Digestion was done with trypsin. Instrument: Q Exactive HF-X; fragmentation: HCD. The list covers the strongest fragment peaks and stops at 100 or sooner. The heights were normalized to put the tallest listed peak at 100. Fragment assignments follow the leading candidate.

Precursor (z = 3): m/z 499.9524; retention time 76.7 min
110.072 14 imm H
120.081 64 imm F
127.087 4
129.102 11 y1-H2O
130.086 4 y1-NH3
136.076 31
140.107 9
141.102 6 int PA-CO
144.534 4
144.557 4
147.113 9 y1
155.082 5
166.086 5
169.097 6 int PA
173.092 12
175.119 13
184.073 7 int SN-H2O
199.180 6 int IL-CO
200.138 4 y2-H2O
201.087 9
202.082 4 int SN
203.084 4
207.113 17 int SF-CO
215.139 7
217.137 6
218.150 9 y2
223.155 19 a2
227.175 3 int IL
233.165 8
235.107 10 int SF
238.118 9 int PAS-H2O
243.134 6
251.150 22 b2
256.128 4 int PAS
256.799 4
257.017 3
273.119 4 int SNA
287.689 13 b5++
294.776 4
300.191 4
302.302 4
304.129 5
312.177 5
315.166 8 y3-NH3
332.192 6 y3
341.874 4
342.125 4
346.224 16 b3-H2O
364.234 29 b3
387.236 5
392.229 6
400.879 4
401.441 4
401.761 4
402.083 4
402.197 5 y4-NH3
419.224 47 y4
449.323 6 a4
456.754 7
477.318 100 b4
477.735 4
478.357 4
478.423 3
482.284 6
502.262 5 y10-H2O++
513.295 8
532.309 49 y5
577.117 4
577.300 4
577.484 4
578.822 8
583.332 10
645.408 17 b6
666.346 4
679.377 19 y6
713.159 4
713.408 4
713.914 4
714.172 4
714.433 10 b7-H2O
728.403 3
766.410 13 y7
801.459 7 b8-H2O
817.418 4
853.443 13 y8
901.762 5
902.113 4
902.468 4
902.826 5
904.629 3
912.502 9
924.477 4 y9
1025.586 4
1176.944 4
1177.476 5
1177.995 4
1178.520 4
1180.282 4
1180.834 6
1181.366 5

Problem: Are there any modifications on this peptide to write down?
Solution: The answer is no.

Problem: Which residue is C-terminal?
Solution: Lysine (K)

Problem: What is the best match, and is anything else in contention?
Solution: HILLPASSFISNAK (99%)

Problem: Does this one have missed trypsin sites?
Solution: There are none.

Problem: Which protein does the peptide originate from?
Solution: Protein kinase inhibitor (A0A0F7SX06), residues 286 to 299.

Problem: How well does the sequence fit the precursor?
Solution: Compared with the calculated m/z (499.9523), the error amounts to +0.2 ppm.